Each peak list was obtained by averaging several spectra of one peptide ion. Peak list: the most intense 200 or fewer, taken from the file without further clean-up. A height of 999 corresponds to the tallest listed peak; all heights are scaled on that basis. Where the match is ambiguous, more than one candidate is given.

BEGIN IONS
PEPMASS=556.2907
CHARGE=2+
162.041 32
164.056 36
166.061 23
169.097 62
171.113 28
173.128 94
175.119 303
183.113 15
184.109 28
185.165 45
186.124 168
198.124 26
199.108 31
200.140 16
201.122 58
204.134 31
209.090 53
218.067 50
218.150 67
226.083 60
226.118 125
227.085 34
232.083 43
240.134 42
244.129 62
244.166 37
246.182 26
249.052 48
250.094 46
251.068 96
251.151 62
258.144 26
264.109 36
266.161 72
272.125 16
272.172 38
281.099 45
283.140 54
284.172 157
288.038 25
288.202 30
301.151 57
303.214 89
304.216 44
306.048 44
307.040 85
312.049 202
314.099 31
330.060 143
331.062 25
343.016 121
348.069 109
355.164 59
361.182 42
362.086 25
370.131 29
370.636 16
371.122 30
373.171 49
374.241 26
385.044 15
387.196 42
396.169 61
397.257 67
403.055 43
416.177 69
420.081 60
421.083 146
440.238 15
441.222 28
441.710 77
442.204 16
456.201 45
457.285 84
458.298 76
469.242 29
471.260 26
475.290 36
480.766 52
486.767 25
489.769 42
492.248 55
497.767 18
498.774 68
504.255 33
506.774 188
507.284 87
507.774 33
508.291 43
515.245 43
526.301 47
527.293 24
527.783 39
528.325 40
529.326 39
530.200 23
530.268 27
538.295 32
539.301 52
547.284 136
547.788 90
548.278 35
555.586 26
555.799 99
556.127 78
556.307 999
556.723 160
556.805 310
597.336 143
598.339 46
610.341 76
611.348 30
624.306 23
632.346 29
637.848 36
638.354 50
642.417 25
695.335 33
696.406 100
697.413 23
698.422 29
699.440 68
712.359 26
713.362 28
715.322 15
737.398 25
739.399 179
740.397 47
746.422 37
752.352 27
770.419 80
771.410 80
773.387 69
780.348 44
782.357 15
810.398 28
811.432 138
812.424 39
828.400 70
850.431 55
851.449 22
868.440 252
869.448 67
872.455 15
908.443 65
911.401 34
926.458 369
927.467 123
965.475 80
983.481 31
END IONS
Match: GKDDVAELHK
Estimated confidence: near certain, 99%
Could also be: none close
Modified residues: none
Calculated monoisotopic mass: 1110.5669 Da
Matched intensity: 23%
Protein: 5-methyltetrahydropteroyltriglutamate--homocysteine methyltransferase (metE, P25665)
Residues: 269-278
Species: Escherichia coli
Fragment assignments: 169.097 [b2-NH3], 186.124 [b2], 266.161 [y2-H2O], 283.140 [b3-H2O], 284.172 [y2], 301.151 [b3], 397.257 [y3], 416.177 [b4], 508.291 [y4-H2O], 515.245 [b5], 526.301 [y4], 527.783 [y9(2+)], 547.284 [p-H2O(2+)], 547.788 [p-H2O(2+) M+1], 597.336 [y5], 598.339 [y5 M+1], 696.406 [y6], 697.413 [y6 M+1], 715.322 [b7], 810.398 [b8-H2O], 811.432 [y7], 812.424 [y7 M+1], 828.400 [b8], 908.443 [y8-H2O], 926.458 [y8], 927.467 [y8 M+1], 965.475 [b9]

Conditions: Sample origin: Escherichia coli. The fragments were produced by HCD.